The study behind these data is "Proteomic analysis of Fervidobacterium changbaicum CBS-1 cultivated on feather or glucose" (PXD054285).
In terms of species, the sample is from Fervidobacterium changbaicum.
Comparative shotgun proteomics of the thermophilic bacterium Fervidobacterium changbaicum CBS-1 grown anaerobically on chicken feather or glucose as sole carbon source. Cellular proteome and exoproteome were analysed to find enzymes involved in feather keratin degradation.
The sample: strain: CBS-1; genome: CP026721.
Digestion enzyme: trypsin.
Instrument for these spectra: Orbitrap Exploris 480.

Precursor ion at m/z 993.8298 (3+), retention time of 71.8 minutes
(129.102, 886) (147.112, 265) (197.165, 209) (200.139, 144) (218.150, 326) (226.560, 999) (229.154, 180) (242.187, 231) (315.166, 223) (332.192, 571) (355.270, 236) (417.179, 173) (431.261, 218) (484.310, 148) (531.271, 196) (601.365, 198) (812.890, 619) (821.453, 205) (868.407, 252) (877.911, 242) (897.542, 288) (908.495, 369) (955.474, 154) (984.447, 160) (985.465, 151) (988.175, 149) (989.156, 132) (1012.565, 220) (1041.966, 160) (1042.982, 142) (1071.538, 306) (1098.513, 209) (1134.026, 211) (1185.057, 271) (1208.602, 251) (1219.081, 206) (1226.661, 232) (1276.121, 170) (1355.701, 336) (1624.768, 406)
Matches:
* KLIEQTAIDVDEPGFDHYSGYGLVNAK	0.99
Elemental formula: C134H203N33O44; Precursor mass error: +0.5 ppm; Protein match: Peptidase S8 (CBS1_04240, A0ABX5QRB4); Protein positions: 430-456; Taxon: Fervidobacterium changbaicum; Precursor neutral mass: 2978.468 Da
Annotated peaks: [(129.102, "y1-H2O"), (147.112, "y1"), (200.139, "y2-H2O"), (218.150, "y2"), (242.187, "b2"), (315.166, "y3-NH3"), (332.192, "y3"), (355.270, "b3"), (431.261, "y4"), (484.310, "b4"), (601.365, "y6"), (812.890, "y15 2+"), (821.453, "y8"), (868.407, "y16-H2O 2+"), (897.542, "b8"), (984.447, "y18 2+"), (1012.565, "b9"), (1041.966, "y19 2+"), (1071.538, "y10"), (1098.513, "y20 2+"), (1134.026, "y21 2+"), (1208.602, "y11"), (1226.661, "b11"), (1355.701, "b12"), (1624.768, "y15")]